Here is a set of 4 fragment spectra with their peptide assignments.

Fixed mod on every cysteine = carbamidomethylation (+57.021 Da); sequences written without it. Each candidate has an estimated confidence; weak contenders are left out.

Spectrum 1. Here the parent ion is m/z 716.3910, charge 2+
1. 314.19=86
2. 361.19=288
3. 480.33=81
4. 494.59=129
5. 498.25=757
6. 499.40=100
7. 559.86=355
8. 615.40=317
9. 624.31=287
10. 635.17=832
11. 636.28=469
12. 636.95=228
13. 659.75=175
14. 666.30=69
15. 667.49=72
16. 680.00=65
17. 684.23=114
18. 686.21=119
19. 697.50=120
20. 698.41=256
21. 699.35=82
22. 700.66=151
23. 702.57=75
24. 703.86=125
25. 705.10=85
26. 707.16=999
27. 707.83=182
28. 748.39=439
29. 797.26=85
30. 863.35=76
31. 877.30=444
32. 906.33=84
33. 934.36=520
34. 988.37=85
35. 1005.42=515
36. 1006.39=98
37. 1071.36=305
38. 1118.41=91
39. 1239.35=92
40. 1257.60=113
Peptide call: LAEIQELHHSVR
Certainty: 99%
Competing matches: none found
Formula: C62H102N20O19 | Bond coverage: 10 of 11 | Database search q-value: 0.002
Annotation:
| m/z | ion |
|---|---|
| 707.16 | p-H2O++ |
| 635.17 | y5 |
| 498.25 | y4 |
| 934.36 | b8 |
| 1005.42 | y8 |
| 877.30 | y7 |
| 748.39 | y6 |
| 559.86 | y9++ |
| 615.40 | y10-H2O++ |
| 1071.36 | b9 |
| 361.19 | y3 |
| 624.31 | y10++ |
| 659.75 | y11++ |
| 684.23 | b6 |
| 1257.60 | b11 |
| 499.40 | y4 iso1 |
| 1006.39 | y8 iso1 |
| 1118.41 | y9 |
| 314.19 | b3 |
| 797.26 | b7 |
| 988.37 | y8-NH3 |
| 906.33 | a8 |
| 667.49 | b6-NH3 |
| 666.30 | b6-H2O |

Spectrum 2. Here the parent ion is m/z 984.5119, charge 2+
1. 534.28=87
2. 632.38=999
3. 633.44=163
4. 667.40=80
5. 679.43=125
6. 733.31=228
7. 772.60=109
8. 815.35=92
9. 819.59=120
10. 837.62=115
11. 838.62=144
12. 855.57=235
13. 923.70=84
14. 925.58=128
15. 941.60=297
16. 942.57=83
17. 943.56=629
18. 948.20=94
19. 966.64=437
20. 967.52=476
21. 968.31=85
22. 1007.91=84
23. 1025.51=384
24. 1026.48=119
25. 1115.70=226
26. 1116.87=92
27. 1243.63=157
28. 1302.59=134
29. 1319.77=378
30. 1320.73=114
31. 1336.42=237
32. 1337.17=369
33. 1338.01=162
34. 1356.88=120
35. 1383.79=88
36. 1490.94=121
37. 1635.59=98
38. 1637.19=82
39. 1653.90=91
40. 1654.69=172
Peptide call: GNVLNLNGAGDPLTPGYPAK
Certainty: 90%
Competing matches: none found
Formula: C87H138N24O28 | Bond coverage: 8 of 19 | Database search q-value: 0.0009
Annotation:
| m/z | ion |
|---|---|
| 632.38 | y6 |
| 943.56 | y9 |
| 1025.51 | b11 |
| 1319.77 | b14-NH3 |
| 733.31 | y7 |
| 1115.70 | y11 |
| 633.44 | y6 iso1 |
| 1243.63 | y13 |
| 925.58 | y9-H2O |
| 679.43 | y14++ |
| 1490.94 | b16 |
| 1026.48 | b11 iso1 |
| 1320.73 | b14-NH3 iso1 |
| 1116.87 | y11 iso1 |
| 1653.90 | b17 |

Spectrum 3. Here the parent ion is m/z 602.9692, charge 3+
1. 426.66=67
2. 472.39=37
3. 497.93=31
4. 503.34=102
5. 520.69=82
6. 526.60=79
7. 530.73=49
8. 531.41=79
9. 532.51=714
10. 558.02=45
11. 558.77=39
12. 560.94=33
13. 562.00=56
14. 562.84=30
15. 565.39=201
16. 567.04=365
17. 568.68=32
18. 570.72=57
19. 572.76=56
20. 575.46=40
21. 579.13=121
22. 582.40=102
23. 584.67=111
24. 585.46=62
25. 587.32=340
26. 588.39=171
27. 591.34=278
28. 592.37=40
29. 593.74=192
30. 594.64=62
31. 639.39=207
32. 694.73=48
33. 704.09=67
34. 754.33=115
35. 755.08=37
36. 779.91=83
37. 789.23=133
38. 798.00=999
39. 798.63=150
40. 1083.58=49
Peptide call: LVSTEHQCQHPLTTR
Certainty: 99%
Competing matches: none found
Formula: C75H123N25O25S | Bond coverage: 7 of 14 | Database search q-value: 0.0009
Annotation:
| m/z | ion |
|---|---|
| 798.00 | y13++ |
| 532.51 | y13+++ |
| 587.32 | y5 |
| 639.39 | y10++ or a6 |
| 565.39 | y14+++ |
| 588.39 | y5 iso1 |
| 754.33 | y12++ |
| 503.34 | y12+++ |
| 704.09 | y11++ |
| 570.72 | y9++ |
| 1083.58 | b9 |
| 472.39 | y4-H2O |

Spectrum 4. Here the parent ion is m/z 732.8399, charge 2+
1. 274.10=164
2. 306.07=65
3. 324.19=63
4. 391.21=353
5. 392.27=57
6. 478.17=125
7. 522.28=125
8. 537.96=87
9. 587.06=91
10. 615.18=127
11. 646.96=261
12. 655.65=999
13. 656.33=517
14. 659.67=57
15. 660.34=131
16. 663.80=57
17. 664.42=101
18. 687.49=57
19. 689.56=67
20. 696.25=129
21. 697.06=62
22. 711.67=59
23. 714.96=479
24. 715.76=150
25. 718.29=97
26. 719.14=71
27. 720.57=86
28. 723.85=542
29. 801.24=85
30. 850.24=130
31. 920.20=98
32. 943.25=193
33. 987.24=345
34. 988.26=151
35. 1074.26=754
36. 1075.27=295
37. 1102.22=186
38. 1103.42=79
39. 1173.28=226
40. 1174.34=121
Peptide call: GPHADHGEAAMPFK
Certainty: 99%
Competing matches: none found
Formula: C64H93N19O19S | Bond coverage: 9 of 13 | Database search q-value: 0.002
Annotation:
| m/z | ion |
|---|---|
| 655.65 | y12++ |
| 1074.26 | b11 |
| 723.85 | p-H2O++ |
| 391.21 | y3 |
| 987.24 | y9 |
| 1075.27 | b11 iso1 |
| 1173.28 | y11 |
| 943.25 | b10 |
| 1102.22 | y10 |
| 274.10 | b3-H2O |
| 988.26 | y9 iso1 |
| 850.24 | y8 |
| 615.18 | b6 |
| 522.28 | y4 |
| 478.17 | b5 |
| 1174.34 | y11 iso1 |
| 664.42 | y6 |
| 587.06 | a6 or y11++ |
| 801.24 | b8 |
| 1103.42 | y10 iso1 |
| 659.67 | b13++ |
| 392.27 | y3 iso1 |

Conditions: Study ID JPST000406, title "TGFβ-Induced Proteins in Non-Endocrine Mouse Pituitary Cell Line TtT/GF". The sample under study is from Mus musculus. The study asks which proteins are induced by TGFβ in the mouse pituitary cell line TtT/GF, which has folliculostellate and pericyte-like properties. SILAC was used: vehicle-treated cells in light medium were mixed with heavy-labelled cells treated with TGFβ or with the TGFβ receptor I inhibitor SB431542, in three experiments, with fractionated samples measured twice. Protein cleavage by trypsin. These spectra were measured on LTQ Orbitrap. The fragment scans are low resolution (about ±0.5 m/z).